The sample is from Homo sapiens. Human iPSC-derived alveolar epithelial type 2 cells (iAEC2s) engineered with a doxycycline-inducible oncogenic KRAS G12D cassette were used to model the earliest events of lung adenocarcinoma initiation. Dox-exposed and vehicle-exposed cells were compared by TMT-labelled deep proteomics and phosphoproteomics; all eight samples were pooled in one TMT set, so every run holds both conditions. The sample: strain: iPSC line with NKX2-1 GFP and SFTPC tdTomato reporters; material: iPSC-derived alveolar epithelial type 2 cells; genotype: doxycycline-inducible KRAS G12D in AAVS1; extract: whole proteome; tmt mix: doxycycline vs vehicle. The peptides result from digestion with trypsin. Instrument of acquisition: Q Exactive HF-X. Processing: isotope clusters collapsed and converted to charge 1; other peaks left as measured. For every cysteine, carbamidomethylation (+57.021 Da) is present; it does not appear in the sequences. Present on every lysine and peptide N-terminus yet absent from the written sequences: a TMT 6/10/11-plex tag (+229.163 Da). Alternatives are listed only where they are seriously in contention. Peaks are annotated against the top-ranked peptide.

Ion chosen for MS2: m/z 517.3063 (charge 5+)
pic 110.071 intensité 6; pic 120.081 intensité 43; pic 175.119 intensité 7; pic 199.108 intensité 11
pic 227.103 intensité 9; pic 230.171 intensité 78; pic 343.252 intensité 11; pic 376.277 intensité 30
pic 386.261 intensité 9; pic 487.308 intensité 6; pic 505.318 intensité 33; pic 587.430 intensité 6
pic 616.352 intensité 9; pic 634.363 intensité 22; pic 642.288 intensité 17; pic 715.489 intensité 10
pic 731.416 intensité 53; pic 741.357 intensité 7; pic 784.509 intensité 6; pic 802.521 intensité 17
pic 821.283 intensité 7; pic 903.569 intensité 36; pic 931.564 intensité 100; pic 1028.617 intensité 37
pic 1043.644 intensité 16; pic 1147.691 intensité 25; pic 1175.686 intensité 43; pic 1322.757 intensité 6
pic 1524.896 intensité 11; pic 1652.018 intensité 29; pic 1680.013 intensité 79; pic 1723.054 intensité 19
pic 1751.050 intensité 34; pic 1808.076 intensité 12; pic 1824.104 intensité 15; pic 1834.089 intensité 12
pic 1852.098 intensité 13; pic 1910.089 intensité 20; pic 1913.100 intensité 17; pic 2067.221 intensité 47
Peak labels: imm F = 120.08; internal TP = 199.11; internal EP = 227.10; intact tag = 230.17; y1 = 376.28; y2-H2O = 487.31; y2 = 505.32; b1 = 587.43; y3-H2O = 616.35; y3 = 634.36; b2 = 715.49; y4 = 731.42; b3-H2O = 784.51; b3 = 802.52; a4 = 903.57; b4 = 931.56; b5 = 1028.62; a6 = 1147.69; b6 = 1175.69; b7 = 1322.76; a8 = 1652.02; b8 = 1680.01; a9 = 1723.05; b9 = 1751.05; a10 = 1824.10; b10-H2O = 1834.09; b10 = 1852.10
Peptide call: KQSEPFFKATPEEK (0.99)
Modifications: only the fixed ones
Formula: C108[13C]16H196N22[15N]4O32
Bonds covered: 13 of 13
From protein: Glucose-6-phosphate 1-dehydrogenase (G6PD, P11413)
Position in protein: 82-95
Precursor neutral mass: 2581.495 Da
Stretches of unproven order: none